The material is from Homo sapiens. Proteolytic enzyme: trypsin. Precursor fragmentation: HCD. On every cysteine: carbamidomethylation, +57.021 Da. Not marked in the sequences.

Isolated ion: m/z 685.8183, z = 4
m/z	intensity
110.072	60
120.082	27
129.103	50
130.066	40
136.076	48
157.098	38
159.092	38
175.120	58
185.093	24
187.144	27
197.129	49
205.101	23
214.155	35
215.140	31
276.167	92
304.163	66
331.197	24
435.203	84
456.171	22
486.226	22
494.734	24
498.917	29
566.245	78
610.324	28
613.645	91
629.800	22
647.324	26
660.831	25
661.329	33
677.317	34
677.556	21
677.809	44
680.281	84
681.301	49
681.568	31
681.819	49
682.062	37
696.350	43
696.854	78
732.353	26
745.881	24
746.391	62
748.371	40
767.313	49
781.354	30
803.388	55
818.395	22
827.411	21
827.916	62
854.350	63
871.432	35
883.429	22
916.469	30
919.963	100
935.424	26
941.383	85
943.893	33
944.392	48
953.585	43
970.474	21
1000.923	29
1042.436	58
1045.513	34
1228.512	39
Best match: QIEKQLNSGTFHEWTSSSNMMER
Estimated probability: 99%
Calculated monoisotopic mass: 2739.2381 Da
Bonds covered: 12 of 22
Protein's organism: Homo sapiens
Observed mass: 2739.244 Da
Interpreted peaks: 175.12: y1; 304.16: y2; 435.20: y3; 566.25: y4; 680.28: y5; 767.31: y6; 854.35: y7; 941.38: y8; 1042.44: y9; 1228.51: y10; 943.89: y16²⁺; 1000.92: y17²⁺; 610.32: b5-NH3; 748.37: b13-NH3²⁺; 214.16: a2; 681.57: parent-NH3⁴⁺; 110.07: imm(H); 120.08: imm(F); 159.09: imm(W); 681.82: parent-NH3⁴⁺ 13C; 944.39: y16²⁺ 13C